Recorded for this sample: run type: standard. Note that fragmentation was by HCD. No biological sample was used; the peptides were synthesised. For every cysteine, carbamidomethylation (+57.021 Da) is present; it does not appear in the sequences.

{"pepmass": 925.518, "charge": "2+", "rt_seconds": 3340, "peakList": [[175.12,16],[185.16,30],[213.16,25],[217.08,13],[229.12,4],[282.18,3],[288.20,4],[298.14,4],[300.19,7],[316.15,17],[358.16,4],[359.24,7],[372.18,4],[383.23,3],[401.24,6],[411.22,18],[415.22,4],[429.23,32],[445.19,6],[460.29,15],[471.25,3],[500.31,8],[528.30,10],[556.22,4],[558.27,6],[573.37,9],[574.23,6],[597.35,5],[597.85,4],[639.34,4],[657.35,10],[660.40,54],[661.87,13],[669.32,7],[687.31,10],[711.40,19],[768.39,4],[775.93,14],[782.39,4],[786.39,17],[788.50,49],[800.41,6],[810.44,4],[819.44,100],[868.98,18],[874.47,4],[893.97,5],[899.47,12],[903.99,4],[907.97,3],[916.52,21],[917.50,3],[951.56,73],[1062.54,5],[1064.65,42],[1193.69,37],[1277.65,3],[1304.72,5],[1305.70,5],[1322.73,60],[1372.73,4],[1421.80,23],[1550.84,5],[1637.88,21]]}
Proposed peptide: LVSEVEELYKSITALR
Confidence in the match: 0.99
Alternatives: none in contention
Modifications: none
Elemental formula: C83H140N20O27
Order taken from the database: none
Assignments: {"175.12": "y1", "185.16": "a2", "213.16": "b2", "217.08": "internal SE", "229.12": "internal EV", "282.18": "b3-H2O", "288.20": "y2", "298.14": "internal VSE-H2O", "300.19": "b3", "316.15": "internal VSE", "358.16": "internal EVE", "359.24": "y3", "372.18": "internal EEL", "401.24": "a4", "411.22": "b4-H2O", "415.22": "internal VSEV", "429.23": "b4", "460.29": "y4", "471.25": "internal VEEL", "500.31": "a5", "528.30": "b5", "573.37": "y5", "597.35": "y10^2", "639.34": "b11^2", "657.35": "b6", "660.40": "y6", "661.87": "y11^2", "711.40": "y12^2", "775.93": "y13^2", "786.39": "b7", "788.50": "y7", "810.44": "y14-H2O^2", "819.44": "y14^2", "868.98": "y15^2", "899.47": "b8", "916.52": "p-H2O^2", "951.56": "y8", "1062.54": "b9", "1064.65": "y9", "1193.69": "y10", "1277.65": "b11", "1304.72": "y11-H2O", "1305.70": "y11-NH3", "1322.73": "y11", "1372.73": "b12-H2O", "1421.80": "y12", "1550.84": "y13", "1637.88": "y14"}